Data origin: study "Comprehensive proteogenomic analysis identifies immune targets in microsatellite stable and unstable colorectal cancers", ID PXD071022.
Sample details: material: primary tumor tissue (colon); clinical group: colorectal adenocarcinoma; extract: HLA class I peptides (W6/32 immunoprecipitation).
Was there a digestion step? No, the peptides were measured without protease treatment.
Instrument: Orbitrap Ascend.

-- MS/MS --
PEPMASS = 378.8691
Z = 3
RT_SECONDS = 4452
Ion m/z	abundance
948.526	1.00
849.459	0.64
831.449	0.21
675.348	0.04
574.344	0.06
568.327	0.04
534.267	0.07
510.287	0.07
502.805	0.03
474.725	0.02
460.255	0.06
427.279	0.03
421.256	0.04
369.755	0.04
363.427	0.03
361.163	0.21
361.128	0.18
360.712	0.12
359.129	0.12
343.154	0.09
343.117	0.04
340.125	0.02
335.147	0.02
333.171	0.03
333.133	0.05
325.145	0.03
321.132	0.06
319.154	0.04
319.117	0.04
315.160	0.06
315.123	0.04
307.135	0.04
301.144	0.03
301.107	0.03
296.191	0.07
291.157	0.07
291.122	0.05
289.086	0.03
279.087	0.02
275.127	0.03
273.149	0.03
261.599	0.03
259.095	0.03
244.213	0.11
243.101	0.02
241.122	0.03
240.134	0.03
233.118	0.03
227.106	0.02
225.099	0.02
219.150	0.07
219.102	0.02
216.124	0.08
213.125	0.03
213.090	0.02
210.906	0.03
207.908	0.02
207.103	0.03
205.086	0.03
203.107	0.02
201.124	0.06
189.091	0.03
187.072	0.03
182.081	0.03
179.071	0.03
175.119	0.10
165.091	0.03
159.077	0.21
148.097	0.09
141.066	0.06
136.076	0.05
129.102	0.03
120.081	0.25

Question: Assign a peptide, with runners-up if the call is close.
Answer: DAVEEFLRR
Certainty: 99%
Alternative assignments: none found

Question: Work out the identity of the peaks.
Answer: immonium F = 120.081; a_2 = 159.077; y_1 = 175.119; b_2 = 187.072; internal EE = 259.095; y_4++ = 296.191; y_5++ = 360.712; y_3-NH3 = 427.279; y_8++ = 510.287; y_4-NH3 = 574.344; y_6-H2O = 831.449; y_6 = 849.459; y_7 = 948.526